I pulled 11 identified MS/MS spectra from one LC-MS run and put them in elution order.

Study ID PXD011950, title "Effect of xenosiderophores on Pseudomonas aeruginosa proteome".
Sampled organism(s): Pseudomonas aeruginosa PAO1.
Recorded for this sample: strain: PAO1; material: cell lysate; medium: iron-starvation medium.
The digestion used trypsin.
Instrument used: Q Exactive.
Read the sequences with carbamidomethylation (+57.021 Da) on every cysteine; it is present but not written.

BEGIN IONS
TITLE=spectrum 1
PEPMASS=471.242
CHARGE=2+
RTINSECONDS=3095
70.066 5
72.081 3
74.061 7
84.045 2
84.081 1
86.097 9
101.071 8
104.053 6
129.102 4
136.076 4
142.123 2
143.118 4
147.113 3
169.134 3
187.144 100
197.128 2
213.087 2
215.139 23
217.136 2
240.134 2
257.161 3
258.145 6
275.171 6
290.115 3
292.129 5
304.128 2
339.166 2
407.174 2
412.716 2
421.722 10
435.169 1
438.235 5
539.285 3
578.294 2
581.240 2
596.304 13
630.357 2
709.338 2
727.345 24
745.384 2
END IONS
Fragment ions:
* 147.113 = y(1)+
* 275.171 = y(2)+
* 438.235 = y(3)+
* 539.285 = y(4)+
* 596.304 = y(5)+
* 727.345 = y(6)+
* 215.139 = b(2)+
* 129.102 = y(1)-H2O+
* 257.161 = y(2)-H2O+
* 258.145 = y(2)-NH3+
* 578.294 = y(5)-H2O+
* 709.338 = y(6)-H2O+
* 197.128 = b(2)-H2O+
* 74.061 = a(1)+
* 187.144 = a(2)+
* 290.115 = int MGT
* 292.129 = int YQ
* 84.045 = imm Q-NH3
* 84.081 = imm K-NH3
* 86.097 = imm L/I
* 101.071 = imm Q
* 104.053 = imm M
* 136.076 = imm Y
Best hit: TLMGTYQK
Match probability: 0.99
Chemical formula: C41H68N10O13S
Calculated monoisotopic mass: 940.4688 Da
Explained intensity: 83%
Protein: MvaT (mvaT, Q9HW86)
Species: Pseudomonas aeruginosa

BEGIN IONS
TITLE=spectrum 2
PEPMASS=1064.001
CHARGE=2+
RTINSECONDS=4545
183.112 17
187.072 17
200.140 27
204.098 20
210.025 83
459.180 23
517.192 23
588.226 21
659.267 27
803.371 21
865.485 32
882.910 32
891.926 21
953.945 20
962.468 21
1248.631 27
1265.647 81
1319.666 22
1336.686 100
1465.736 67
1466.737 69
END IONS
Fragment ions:
* 204.098 = y(2)+
* 865.485 = b(8)+
* 1265.647 = b(12)+
* 1336.686 = b(13)+
* 1465.736 = b(14)+
* 962.468 = b(19)++
* 187.072 = y(2)-NH3+
* 1248.631 = b(12)-NH3+
* 1319.666 = b(13)-NH3+
* 882.910 = b(17)-NH3++
* 953.945 = b(19)-NH3++
* 200.140 = a(2)+
* 1466.737 = b(14)+ M+1
Best hit: QVALERPAEEAAAESNDAAAN
Match probability: 0.90
Chemical formula: C86H139N27O36
Calculated monoisotopic mass: 2125.9876 Da
Explained intensity: 69%
Protein: Glycerol-3-phosphate acyltransferase (plsB, Q9HXW7)
Species: Pseudomonas aeruginosa

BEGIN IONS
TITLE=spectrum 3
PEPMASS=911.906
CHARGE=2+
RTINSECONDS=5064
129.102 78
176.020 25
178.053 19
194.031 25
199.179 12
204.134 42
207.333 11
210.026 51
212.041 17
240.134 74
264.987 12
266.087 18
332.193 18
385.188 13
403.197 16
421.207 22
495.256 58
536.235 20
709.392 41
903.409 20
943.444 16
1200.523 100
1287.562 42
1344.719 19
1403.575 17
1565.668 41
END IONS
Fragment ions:
* 204.134 = y(2)+
* 332.193 = y(3)+
* 495.256 = y(4)+
* 943.444 = y(8)+
* 1200.523 = y(10)+
* 1287.562 = y(11)+
* 1565.668 = y(13)+
* 421.207 = b(3)+
* 536.235 = b(4)+
* 129.102 = y(1)-H2O+
* 240.134 = b(2)-H2O+
* 403.197 = b(3)-H2O+
Best hit: EKYDSPCGYLDYQGK
Match probability: 0.99
Chemical formula: C80H115N19O28S
Calculated monoisotopic mass: 1821.7880 Da
Explained intensity: 64%
Protein: WG repeat-containing protein (PA3716, Q9HXS5)
Species: Pseudomonas aeruginosa

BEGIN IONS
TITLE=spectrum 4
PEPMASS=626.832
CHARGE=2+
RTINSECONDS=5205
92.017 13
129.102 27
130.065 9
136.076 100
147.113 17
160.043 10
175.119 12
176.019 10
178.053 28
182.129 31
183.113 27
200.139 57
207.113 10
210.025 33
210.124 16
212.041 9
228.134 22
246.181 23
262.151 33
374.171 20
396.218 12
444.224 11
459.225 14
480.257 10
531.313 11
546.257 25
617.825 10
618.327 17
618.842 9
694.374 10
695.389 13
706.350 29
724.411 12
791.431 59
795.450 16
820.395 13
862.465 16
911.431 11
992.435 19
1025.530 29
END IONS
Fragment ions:
* 147.113 = y(1)+
* 246.181 = y(2)+
* 531.313 = y(5)+
* 694.374 = y(6)+
* 791.431 = y(7)+
* 396.218 = y(7)++
* 862.465 = y(8)+
* 1025.530 = y(9)+
* 228.134 = b(2)+
* 129.102 = y(1)-H2O+
* 210.124 = b(2)-H2O+
* 374.171 = b(3)-NH3+
* 444.224 = b(4)-H2O+
* 200.139 = a(2)+
* 617.825 = parent-H2O++
* 546.257 = int PYGLD
* 136.076 = imm Y
Best hit: QVYAPYGLDVK
Match probability: 0.99
Chemical formula: C59H89N13O17
Calculated monoisotopic mass: 1251.6499 Da
Explained intensity: 54%
Protein: Amino acid abc transporter substrate-binding paat family protein (PA5472, Q9HT98)
Species: Pseudomonas aeruginosa

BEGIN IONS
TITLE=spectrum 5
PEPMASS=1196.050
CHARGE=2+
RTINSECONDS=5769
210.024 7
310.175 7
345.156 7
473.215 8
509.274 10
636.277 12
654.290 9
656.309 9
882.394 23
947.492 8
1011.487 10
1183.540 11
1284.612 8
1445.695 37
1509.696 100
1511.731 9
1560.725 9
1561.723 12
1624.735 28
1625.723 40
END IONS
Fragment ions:
* 310.175 = y(2)+
* 509.274 = y(5)+
* 656.309 = y(6)+
* 1011.487 = y(10)+
* 1183.540 = y(12)+
* 1284.612 = y(13)+
* 1509.696 = y(15)+
* 1624.735 = y(16)+
* 654.290 = b(7)+
* 882.394 = b(9)+
* 947.492 = y(10)-CH4SO+
* 1445.695 = y(15)-CH4SO+
* 1560.725 = y(16)-CH4SO+
* 636.277 = b(7)-H2O+
* 1561.723 = y(16)-CH4SO+ M+1
Best hit: YAGSFGAIDPQTGDGGQLM(ox)GAAYK
Match probability: 0.90
Chemical formula: C104H155N27O36S
Calculated monoisotopic mass: 2390.0849 Da
Explained intensity: 80%
Protein: Fe(3+)-pyochelin receptor (fptA, P42512)
Species: Pseudomonas aeruginosa

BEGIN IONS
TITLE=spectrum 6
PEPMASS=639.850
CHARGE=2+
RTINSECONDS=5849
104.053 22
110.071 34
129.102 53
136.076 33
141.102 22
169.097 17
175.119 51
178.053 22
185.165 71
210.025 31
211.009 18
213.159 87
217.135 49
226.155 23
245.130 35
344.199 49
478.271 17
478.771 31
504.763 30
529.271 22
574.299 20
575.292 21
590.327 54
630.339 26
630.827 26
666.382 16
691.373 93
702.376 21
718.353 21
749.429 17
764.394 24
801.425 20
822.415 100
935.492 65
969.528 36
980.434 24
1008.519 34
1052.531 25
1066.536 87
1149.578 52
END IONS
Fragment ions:
* 175.119 = y(1)+
* 590.327 = y(6)+
* 691.373 = y(7)+
* 822.415 = y(8)+
* 935.492 = y(9)+
* 1066.536 = y(10)+
* 213.159 = b(2)+
* 344.199 = b(3)+
* 574.299 = y(11)-H2O++
* 185.165 = a(2)+
* 217.135 = int ML-CO
* 245.130 = int ML
* 104.053 = imm M
Best hit: LVMLMTGASSIR
Match probability: 0.99
Chemical formula: C54H99N15O16S2
Calculated monoisotopic mass: 1277.6836 Da
Explained intensity: 52%
Protein: Aspartate--tRNA(Asp/Asn) ligase (aspS, Q51422)
Species: Pseudomonas aeruginosa

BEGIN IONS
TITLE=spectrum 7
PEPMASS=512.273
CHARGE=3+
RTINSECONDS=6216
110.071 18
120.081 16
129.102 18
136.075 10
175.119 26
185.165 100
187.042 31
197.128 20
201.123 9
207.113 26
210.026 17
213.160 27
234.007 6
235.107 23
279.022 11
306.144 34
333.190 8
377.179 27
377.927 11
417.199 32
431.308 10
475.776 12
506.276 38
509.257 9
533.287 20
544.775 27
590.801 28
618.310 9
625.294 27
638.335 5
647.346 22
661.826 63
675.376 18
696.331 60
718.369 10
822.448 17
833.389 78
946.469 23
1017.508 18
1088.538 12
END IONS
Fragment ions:
* 175.119 = y(1)+
* 333.190 = y(3)+
* 625.294 = y(5)+
* 696.331 = y(6)+
* 833.389 = y(7)+
* 417.199 = y(7)++
* 946.469 = y(8)+
* 1017.508 = y(9)+
* 509.257 = y(9)++
* 1088.538 = y(10)+
* 544.775 = y(10)++
* 618.310 = y(11)++
* 661.826 = y(12)++
* 718.369 = y(13)++
* 213.160 = b(2)+
* 185.165 = a(2)+
* 506.276 = parent-H2O+++
* 201.123 = int IS
* 207.113 = int SF-CO
* 235.107 = int SF
* 306.144 = int SFA
* 377.179 = int SFAA
* 110.071 = imm H
* 120.081 = imm F
* 136.075 = imm Y
Best hit: VISFAALHAYEASR
Match probability: 0.99
Chemical formula: C70H107N19O20
Calculated monoisotopic mass: 1533.7940 Da
Explained intensity: 75%
Protein: Pyochelin synthetase PchE (pchE, G3XCV2)
Species: Pseudomonas aeruginosa

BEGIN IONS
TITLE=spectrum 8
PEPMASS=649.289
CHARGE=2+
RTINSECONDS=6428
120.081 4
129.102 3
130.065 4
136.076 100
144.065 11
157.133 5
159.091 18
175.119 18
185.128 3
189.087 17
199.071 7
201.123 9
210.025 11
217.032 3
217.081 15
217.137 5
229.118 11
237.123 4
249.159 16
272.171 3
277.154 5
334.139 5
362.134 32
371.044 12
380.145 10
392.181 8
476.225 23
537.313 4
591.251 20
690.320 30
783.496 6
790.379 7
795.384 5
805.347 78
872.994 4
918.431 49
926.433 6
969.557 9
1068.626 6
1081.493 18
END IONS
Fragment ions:
* 175.119 = y(1)+
* 476.225 = y(3)+
* 591.251 = y(4)+
* 690.320 = y(5)+
* 805.347 = y(6)+
* 918.431 = y(7)+
* 1081.493 = y(8)+
* 217.081 = b(2)+
* 380.145 = b(3)+
* 199.071 = b(2)-H2O+
* 362.134 = b(3)-H2O+
* 189.087 = a(2)+
* 201.123 = int LD-CO
* 229.118 = int LD
* 249.159 = int YL-CO
* 277.154 = int YL
* 392.181 = int YLD
* 136.076 = imm Y
* 159.091 = imm W
Best hit: DTYLDVDWDR
Match probability: 0.99
Chemical formula: C57H80N14O21
Calculated monoisotopic mass: 1296.5622 Da
Explained intensity: 80%
Protein: Fe(3+)-pyochelin receptor (fptA, P42512)
Species: Pseudomonas aeruginosa

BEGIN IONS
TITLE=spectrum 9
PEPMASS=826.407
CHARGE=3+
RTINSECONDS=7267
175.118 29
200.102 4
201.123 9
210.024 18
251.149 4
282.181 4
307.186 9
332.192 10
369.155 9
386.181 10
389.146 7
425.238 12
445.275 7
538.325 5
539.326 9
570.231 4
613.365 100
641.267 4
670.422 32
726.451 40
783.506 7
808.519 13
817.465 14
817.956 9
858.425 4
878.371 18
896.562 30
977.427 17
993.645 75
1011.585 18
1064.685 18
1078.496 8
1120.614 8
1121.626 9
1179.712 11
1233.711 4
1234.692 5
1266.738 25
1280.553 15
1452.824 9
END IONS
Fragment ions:
* 332.192 = y(3)+
* 445.275 = y(4)+
* 613.365 = y(6)+
* 307.186 = y(6)++
* 726.451 = y(7)+
* 896.562 = y(9)+
* 1011.585 = y(10)+
* 878.371 = b(7)+
* 1078.496 = b(9)+
* 1280.553 = b(11)+
* 201.123 = y(2)-NH3+
* 282.181 = int IPA
* 389.146 = int CEV
Best hit: MKTECEVVTSDWDGIIPALNAK
Match probability: 0.90
Chemical formula: C107H173N27O36S2
Calculated monoisotopic mass: 2476.1978 Da
Explained intensity: 43%
Protein: Amino acid (Lysine/arginine/ornithine/histidine/octopine) ABC transporter periplasmic binding protein (PA5153, Q9HU31)
Species: Pseudomonas aeruginosa

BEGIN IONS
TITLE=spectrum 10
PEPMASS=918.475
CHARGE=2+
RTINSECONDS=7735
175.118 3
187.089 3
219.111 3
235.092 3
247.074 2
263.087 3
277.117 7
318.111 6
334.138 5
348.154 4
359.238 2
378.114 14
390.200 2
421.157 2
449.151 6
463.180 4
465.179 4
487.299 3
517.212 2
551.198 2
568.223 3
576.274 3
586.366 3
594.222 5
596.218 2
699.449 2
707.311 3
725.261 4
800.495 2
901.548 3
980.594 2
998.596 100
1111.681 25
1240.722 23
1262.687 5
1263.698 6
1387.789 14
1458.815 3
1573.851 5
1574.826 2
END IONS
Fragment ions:
* 175.118 = y(1)+
* 359.238 = y(3)+
* 487.299 = y(4)+
* 586.366 = y(5)+
* 699.449 = y(6)+
* 800.495 = y(7)+
* 901.548 = y(8)+
* 998.596 = y(9)+
* 1111.681 = y(10)+
* 1240.722 = y(11)+
* 1387.789 = y(12)+
* 1458.815 = y(13)+
* 1573.851 = y(14)+
* 263.087 = b(2)+
* 378.114 = b(3)+
* 449.151 = b(4)+
* 596.218 = b(5)+
* 725.261 = b(6)+
* 980.594 = y(9)-H2O+
* 235.092 = a(2)+
* 421.157 = a(4)+
* 568.223 = a(5)+
* 219.111 = int AF
* 247.074 = int MD
* 277.117 = int FE
* 318.111 = int MDA
* 334.138 = int DAF
* 348.154 = int AFE
* 390.200 = int FEL
* 463.180 = int DAFE
* 465.179 = int MDAF
Best hit: MMDAFELPTTLVQALR
Match probability: 0.99
Chemical formula: C81H134N20O24S2
Calculated monoisotopic mass: 1834.9321 Da
Explained intensity: 90%
Protein: PvdL (pvdL, Q9I157)
Species: Pseudomonas aeruginosa

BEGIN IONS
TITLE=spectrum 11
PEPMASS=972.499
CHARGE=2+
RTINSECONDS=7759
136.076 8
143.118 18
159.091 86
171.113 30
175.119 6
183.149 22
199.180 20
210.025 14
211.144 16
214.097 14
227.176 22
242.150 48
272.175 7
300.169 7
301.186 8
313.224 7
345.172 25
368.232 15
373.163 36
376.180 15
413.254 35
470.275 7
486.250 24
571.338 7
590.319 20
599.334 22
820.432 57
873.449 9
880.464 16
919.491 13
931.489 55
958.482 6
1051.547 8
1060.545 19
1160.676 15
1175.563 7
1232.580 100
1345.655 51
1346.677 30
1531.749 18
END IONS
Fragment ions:
* 376.180 = y(4)+
* 590.319 = y(6)+
* 931.489 = y(9)+
* 1060.545 = y(10)+
* 1175.563 = y(11)+
* 1232.580 = y(12)+
* 1345.655 = y(13)+
* 1531.749 = y(14)+
* 227.176 = b(2)+
* 413.254 = b(3)+
* 599.334 = b(4)+
* 199.180 = a(2)+
* 571.338 = a(4)+
* 143.118 = int LG-CO
* 171.113 = int LG
* 183.149 = int PL-CO
* 211.144 = int PL
* 272.175 = int IW-CO
* 300.169 = int IW
* 345.172 = int WW-CO
* 373.163 = int WW
* 486.250 = int IWW
* 159.091 = imm W
Best hit: LIWWLGDEPLMTIDGGK
Match probability: 0.99
Chemical formula: C91H138N20O25S
Calculated monoisotopic mass: 1942.9863 Da
Explained intensity: 70%
Protein: Inactive transglutaminase fused to 7 transmembrane helices (PA1767, Q9I2X2)
Species: Pseudomonas aeruginosa